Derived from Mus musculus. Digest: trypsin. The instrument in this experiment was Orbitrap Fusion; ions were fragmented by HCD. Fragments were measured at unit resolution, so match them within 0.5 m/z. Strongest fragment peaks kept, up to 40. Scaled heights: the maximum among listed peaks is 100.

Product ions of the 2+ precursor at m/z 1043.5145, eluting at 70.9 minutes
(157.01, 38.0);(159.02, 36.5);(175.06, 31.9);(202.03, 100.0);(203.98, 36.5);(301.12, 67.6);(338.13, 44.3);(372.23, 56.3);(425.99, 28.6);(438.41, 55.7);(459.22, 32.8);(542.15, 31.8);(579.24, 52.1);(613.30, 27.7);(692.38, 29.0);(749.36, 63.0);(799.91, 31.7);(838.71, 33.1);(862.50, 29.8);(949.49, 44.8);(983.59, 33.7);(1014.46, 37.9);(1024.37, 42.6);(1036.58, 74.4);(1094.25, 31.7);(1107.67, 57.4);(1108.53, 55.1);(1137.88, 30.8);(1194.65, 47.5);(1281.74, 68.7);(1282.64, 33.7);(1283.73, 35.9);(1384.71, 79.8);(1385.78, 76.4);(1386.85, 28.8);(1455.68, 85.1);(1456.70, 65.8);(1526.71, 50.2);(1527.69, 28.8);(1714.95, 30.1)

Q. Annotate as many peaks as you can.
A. [(175.06, "y1+ +R"), (338.13, "y2+ +Y"), (579.24, "y5+ +GLA"), (692.38, "y6+ +L"), (749.36, "y7+ +G"), (862.50, "y8+ +L"), (949.49, "y9+ +S"), (1036.58, "y10+ +S"), (1107.67, "y11+ +A"), (1194.65, "y12+ +S"), (1281.74, "y13+ +S"), (1384.71, "y14+ +C"), (1455.68, "y15+ +A"), (1526.71, "y16+ +A"), (1714.95, "y18+ +ST"), (202.03, "b2+ +SN"), (301.12, "b3+ +V"), (372.23, "b4+ +A"), (459.22, "b5+ +S"), (157.01, "y1-H2O+"), (542.15, "b6-H2O+"), (613.30, "b7-H2O+"), (1282.64, "y13+ iso1"), (1385.78, "y14+ iso1"), (1456.70, "y15+ iso1"), (1527.69, "y16+ iso1")]

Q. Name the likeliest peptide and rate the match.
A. SNVASTAACSSASSLGLGLAYR - 99%

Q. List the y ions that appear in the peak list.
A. y1, y2, y5, y6, y7, y8, y9, y10, y11, y12, y13, y14, y15, y16 and y18.

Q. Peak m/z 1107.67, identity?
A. Ion: y11+. m/z: 1107.67. Corresponds to the last 11 residues (ASSLGLGLAYR), charge 1+.